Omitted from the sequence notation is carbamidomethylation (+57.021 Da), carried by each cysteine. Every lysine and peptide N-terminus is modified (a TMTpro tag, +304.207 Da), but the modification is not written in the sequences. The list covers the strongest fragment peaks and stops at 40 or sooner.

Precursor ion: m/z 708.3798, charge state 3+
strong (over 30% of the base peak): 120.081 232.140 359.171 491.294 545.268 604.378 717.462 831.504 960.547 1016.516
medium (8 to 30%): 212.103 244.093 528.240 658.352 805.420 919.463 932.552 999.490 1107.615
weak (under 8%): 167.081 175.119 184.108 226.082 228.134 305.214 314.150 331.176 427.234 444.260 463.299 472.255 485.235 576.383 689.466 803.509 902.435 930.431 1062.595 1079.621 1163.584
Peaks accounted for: [(175.119, "y1 +R"), (232.140, "y2 +G"), (545.268, "y5 +PTD"), (658.352, "y6 +I"), (805.420, "y7 +F"), (919.463, "y8 +N"), (1016.516, "y9 +P"), (1163.584, "y10 +F"), (491.294, "b1 +W"), (604.378, "b2 +L"), (717.462, "b3 +L"), (831.504, "b4 +N"), (960.547, "b5 +E"), (1107.615, "b6 +F"), (528.240, "y5-NH3"), (902.435, "y8-NH3"), (999.490, "y9-NH3"), (463.299, "a1"), (576.383, "a2"), (689.466, "a3"), (803.509, "a4"), (932.552, "a5"), (1079.621, "a6"), (184.108, "PN-CO internal"), (212.103, "PN internal"), (226.082, "NE-H2O internal"), (228.134, "LN internal"), (244.093, "NE internal"), (359.171, "FPN internal"), (472.255, "PNFI internal"), (120.081, "imm. F"), (305.214, "intact tag")]
Interpretation: WLLNEFPNFIPTDGR, 99%
Intensity explained: 96%; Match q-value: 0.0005; Taxon: Rattus norvegicus; Measured neutral mass: 2122.118 Da; Order taken from the database: P11-D13

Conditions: Material from Rattus norvegicus was analysed. Recorded for this sample: material: hippocampus; time: aged (70 weeks old at start); tmt mix: ethanol gavage and water gavage rats; fraction: 5. Proteins were cut into peptides with trypsin. The peptides were measured on Q Exactive HF.